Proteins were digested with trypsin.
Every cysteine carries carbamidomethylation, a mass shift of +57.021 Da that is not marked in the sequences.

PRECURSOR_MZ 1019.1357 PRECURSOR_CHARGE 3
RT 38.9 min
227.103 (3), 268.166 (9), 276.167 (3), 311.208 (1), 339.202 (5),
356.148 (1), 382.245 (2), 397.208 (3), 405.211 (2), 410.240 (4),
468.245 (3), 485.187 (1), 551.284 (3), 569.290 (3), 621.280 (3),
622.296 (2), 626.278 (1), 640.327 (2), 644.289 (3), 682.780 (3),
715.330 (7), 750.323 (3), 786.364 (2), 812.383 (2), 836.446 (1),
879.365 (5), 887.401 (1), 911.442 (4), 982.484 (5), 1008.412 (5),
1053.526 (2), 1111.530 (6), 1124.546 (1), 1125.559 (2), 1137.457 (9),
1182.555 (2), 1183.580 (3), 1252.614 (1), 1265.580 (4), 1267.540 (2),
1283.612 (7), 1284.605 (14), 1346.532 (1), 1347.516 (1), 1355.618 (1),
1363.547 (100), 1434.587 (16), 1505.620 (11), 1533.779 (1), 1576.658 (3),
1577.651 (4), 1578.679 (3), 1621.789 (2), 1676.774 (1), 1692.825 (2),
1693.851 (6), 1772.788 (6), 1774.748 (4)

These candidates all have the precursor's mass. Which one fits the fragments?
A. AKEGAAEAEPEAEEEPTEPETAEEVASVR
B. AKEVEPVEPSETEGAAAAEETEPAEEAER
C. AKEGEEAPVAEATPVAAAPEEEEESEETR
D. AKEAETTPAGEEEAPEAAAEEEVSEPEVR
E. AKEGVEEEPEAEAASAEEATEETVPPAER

C fits best.

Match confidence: near certain
Labelled peaks: 276.167 = y2 | 405.211 = y3 | 621.280 = y5 | 750.323 = y6 | 879.365 = y7 | 1008.412 = y8 | 1137.457 = y9 | 1363.547 = y11 | 1434.587 = y12 | 1505.620 = y13 | 1576.658 = y14 | 1772.788 = y16 | 644.289 = b6 | 715.330 = b7 | 812.383 = b8 | 911.442 = b9 | 982.484 = b10 | 1111.530 = b11 | 1182.555 = b12 | 1283.612 = b13 | 1621.789 = b17 | 1692.825 = b18 | 1346.532 = y11-NH3 | 1355.618 = y26-NH3++ | 626.278 = b6-H2O | 1265.580 = b13-H2O | 227.103 = int. PE | 268.166 = int. APV | 339.202 = int. APVA | 356.148 = int. PEE | 397.208 = int. EAPV | 410.240 = int. PVAAA | 468.245 = int. PVAEA | 485.187 = int. PEEE | 569.290 = int. PVAEAT | 1577.651 = y14 M+1